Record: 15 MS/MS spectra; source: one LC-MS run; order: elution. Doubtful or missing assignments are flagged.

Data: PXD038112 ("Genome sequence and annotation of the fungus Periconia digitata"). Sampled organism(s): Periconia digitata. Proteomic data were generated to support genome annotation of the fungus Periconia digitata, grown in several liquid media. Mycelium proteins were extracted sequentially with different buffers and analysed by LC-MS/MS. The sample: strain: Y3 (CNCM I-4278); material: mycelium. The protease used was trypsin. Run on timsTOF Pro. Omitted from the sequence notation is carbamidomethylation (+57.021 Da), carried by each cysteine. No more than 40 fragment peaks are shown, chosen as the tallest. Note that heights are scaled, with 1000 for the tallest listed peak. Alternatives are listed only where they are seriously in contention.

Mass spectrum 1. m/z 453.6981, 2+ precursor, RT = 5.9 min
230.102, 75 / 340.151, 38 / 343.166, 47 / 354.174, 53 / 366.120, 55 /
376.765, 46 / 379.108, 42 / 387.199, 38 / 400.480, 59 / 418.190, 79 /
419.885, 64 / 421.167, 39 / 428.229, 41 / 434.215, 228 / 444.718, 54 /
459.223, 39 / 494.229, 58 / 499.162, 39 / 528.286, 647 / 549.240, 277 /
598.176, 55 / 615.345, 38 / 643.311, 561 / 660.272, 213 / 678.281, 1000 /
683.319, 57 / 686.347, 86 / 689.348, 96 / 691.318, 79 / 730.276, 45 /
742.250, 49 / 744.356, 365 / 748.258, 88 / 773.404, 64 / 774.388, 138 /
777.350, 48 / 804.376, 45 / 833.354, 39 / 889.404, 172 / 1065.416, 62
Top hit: EVEDQMR - 0.85
Bonds covered: 4 of 6 | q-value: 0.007 | Neutral mass: 905.382 Da | Residues the ladder does not order: Q5-R7
Identified fragments: b3-H2O = 340.151, y3 = 434.215, y4 = 549.240, y5-H2O = 660.272, y5 = 678.281, y6 = 777.350

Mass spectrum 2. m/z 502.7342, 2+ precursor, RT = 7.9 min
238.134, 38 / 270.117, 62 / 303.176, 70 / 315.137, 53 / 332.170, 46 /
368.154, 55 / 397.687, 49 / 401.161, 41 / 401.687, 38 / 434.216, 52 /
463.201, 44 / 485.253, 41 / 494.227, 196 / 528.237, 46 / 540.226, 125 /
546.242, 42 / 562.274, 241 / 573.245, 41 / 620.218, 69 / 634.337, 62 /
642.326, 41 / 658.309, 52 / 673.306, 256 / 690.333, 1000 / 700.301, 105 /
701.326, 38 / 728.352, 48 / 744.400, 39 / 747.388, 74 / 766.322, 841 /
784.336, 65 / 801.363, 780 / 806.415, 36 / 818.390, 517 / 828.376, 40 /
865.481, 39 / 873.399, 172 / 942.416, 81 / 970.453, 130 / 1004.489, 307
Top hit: WQQQMQR - 0.95
Bonds covered: 5 of 6 | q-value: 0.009 | Neutral mass: 1003.454 Da | Residues the ladder does not order: Q6-R7
Identified fragments: y2 = 303.176, y3 = 434.216, precursor-NH3^2+ = 494.227, y4 = 562.274, y5-NH3 = 673.306, y5 = 690.333, y6-NH3 = 801.363, y6 = 818.390

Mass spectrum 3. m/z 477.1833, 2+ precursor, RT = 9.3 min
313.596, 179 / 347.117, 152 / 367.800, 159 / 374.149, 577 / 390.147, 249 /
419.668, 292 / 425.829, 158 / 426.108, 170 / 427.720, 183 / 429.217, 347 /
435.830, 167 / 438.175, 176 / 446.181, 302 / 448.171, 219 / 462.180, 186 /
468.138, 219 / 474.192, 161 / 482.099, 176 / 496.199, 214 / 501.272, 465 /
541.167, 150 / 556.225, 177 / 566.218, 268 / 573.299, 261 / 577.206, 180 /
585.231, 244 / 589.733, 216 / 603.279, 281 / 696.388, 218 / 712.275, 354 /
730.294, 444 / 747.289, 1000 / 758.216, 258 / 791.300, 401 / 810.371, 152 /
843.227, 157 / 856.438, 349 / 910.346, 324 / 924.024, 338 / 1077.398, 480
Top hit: none found
Neutral mass: 952.352 Da

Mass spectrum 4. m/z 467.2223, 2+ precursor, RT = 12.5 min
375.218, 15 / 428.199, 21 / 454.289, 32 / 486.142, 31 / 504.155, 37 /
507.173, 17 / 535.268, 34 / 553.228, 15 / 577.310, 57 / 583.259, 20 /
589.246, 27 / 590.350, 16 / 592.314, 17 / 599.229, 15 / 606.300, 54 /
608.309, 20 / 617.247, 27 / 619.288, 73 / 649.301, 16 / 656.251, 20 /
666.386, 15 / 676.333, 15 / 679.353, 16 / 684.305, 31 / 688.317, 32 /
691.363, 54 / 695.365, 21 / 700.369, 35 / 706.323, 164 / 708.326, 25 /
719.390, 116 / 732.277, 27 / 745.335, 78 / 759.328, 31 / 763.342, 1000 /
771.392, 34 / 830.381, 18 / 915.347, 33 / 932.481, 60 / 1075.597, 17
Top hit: GLGSEDDLK - 0.80
Neutral mass: 932.430 Da
Identified fragments: y3 = 375.218, y5 = 619.288, b7-H2O = 656.251, y6-H2O = 688.317, y6 = 706.323, y7-H2O = 745.335, y7 = 763.342

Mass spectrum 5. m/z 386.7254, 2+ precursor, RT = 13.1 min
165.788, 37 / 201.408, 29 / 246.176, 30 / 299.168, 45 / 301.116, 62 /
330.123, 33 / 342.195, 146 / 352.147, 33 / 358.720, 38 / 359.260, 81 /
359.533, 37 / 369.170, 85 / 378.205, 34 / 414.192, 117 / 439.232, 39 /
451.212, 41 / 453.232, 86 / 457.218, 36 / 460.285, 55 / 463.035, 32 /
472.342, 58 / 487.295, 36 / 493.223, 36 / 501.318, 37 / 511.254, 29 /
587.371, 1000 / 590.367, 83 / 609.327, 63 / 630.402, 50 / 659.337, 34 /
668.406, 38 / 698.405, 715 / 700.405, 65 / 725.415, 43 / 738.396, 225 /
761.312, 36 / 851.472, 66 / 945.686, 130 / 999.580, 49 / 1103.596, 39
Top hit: GQDLIVK - 0.45
Neutral mass: 771.436 Da
Identified fragments: y2 = 246.176, int DLI = 342.195, y3 = 359.260, b4 = 414.192, y4 = 472.342, y5 = 587.371, y6-NH3 = 698.405

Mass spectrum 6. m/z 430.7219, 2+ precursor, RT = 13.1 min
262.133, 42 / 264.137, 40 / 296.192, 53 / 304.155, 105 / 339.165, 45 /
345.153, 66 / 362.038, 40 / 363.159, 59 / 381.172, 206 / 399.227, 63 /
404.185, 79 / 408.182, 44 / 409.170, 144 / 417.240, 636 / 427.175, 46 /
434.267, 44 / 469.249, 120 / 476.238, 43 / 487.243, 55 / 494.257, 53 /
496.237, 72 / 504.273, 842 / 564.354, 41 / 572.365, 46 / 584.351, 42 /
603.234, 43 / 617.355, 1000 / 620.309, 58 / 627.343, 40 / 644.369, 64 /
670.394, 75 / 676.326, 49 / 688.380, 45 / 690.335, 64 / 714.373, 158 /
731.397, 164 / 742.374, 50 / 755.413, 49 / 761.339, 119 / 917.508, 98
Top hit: ENLSLER - 0.80
Neutral mass: 859.429 Da
Identified fragments: b3-H2O = 339.165, y3 = 417.240, b4-NH3 = 427.175, y4-NH3 = 487.243, y4 = 504.273, y5 = 617.355, y6-NH3 = 714.373, y6 = 731.397

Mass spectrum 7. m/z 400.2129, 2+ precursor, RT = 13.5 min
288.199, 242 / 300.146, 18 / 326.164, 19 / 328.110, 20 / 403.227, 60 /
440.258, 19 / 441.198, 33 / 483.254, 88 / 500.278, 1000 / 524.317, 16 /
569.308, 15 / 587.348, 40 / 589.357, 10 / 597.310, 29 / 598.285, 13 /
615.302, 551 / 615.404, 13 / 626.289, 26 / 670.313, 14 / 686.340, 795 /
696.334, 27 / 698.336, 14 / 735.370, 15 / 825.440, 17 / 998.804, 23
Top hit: ALDPDLR - 0.85
Bonds covered: 4 of 6 | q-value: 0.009 | Neutral mass: 798.411 Da | Residues the ladder does not order: A1-L2, L6-R7
Identified fragments: y2 = 288.199, y3 = 403.227, int LDPD = 441.198, y4-NH3 = 483.254, y4 = 500.278, y5-H2O = 597.310, y5-NH3 = 598.285, y5 = 615.302

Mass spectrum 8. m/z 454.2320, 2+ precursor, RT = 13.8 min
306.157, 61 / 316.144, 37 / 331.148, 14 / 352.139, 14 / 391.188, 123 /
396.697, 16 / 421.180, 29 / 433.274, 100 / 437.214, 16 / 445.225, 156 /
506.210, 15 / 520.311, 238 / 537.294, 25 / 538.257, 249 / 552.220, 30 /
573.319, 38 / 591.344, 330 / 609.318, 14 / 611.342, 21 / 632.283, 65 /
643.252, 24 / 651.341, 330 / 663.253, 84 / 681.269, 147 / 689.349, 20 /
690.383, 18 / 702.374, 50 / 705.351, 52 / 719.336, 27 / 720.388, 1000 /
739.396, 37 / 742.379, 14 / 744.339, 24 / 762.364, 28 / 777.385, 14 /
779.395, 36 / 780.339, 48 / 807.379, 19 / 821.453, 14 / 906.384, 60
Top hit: QQLFTDR - 0.70
Neutral mass: 906.449 Da
Identified fragments: y3 = 391.188, precursor-H2O^2+ = 445.225, y4 = 538.257, y5 = 651.341, y6-NH3 = 762.364, y6 = 779.395

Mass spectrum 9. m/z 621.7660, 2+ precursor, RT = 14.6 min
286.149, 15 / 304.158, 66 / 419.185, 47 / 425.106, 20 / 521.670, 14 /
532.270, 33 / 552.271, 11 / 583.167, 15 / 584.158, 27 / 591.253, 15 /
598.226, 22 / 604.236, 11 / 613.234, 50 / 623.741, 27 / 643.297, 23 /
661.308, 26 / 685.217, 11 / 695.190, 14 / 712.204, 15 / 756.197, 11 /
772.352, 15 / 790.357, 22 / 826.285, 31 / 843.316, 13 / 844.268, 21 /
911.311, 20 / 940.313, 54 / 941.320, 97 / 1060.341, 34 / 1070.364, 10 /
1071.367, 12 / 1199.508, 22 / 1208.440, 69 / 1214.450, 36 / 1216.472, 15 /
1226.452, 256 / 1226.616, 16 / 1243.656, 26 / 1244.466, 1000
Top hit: GMTEYEDLER - 0.60 / GMTYEEDLER - 0.10
Neutral mass: 1241.517 Da
Identified fragments under the best match: y2-H2O = 286.149, y2 = 304.158, y4 = 532.270, y5-H2O = 643.297, y5 = 661.308, b7 = 826.285

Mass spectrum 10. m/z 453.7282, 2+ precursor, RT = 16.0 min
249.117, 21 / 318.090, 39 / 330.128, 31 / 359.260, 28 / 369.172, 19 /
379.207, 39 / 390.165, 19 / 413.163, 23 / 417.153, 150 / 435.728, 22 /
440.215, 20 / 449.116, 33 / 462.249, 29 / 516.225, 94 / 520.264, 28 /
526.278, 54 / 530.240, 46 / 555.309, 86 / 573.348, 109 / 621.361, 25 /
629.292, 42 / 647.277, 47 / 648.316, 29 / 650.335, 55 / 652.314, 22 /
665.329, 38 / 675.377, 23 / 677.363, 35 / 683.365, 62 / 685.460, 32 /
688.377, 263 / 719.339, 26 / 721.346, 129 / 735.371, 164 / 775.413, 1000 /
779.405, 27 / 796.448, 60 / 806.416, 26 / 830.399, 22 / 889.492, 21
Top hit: MSDDVVIK - 0.25
Neutral mass: 905.442 Da
Identified fragments: int DDV = 330.128, y3 = 359.260, y7-H2O^2+ = 379.207, b6 = 647.277, y6 = 688.377, y7 = 775.413

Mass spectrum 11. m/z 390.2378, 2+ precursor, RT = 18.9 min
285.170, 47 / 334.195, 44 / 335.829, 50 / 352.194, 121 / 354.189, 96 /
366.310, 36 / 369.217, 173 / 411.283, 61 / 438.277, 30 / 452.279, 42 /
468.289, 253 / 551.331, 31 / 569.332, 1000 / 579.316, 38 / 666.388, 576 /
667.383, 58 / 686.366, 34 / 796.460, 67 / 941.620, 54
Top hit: LPPIPSR - 0.30
Neutral mass: 778.461 Da
Identified fragments: y5^2+ = 285.170, y5-H2O = 551.331, y5 = 569.332, y6 = 666.388

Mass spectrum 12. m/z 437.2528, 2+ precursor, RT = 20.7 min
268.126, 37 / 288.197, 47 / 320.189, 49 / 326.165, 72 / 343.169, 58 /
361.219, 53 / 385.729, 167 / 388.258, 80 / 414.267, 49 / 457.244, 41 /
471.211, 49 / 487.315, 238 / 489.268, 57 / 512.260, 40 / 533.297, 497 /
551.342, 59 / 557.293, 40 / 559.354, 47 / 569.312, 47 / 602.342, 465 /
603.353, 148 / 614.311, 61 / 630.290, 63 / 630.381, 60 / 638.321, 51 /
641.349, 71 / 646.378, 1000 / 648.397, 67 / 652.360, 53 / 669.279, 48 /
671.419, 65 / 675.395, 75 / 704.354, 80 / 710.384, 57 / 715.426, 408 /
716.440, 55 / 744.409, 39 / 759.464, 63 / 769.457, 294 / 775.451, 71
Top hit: GTLDVAGIK - 0.90
Bonds covered: 6 of 8 | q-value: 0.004 | Neutral mass: 872.491 Da | Residues the ladder does not order: G1-T2, I8-K9
Identified fragments: y4 = 388.258, y5 = 487.315, b6 = 557.293, y6 = 602.342, b7 = 614.311, y7 = 715.426

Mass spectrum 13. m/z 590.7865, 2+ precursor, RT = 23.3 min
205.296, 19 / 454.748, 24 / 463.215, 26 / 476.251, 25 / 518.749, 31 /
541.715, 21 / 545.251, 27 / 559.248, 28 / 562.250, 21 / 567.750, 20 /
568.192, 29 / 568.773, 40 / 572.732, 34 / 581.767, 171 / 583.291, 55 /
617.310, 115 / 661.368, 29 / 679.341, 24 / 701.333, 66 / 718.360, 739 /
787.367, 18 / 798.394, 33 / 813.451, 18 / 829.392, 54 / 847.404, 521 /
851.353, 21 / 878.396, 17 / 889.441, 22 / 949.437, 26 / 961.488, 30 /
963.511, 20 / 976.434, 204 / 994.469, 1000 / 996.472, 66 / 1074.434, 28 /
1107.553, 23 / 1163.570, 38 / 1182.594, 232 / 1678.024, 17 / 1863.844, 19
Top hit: unknown
Neutral mass: 1179.558 Da

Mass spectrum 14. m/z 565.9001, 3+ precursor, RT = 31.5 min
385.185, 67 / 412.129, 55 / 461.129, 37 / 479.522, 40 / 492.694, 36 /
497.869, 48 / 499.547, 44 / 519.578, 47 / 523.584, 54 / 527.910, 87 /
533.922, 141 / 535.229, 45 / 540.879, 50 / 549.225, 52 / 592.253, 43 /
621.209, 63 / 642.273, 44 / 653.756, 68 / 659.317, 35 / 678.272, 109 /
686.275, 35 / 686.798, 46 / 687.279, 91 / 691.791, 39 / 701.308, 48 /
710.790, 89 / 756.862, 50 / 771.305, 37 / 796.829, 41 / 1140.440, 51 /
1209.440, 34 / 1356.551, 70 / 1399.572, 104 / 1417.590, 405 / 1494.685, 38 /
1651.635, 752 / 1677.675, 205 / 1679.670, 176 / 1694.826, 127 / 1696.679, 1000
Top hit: no reliable match
Neutral mass: 1694.678 Da

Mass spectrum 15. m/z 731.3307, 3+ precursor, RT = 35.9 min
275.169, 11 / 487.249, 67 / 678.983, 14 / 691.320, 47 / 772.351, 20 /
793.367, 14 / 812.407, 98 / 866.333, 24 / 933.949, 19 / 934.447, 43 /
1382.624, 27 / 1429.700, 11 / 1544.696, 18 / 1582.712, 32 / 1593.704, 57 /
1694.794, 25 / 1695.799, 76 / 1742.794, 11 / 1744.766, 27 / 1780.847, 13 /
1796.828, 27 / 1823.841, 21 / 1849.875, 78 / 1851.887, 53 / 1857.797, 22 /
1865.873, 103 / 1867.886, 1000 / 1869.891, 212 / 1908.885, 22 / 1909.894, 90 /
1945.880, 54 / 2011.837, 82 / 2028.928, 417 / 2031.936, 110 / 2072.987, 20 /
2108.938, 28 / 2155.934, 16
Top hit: unknown
Neutral mass: 2190.970 Da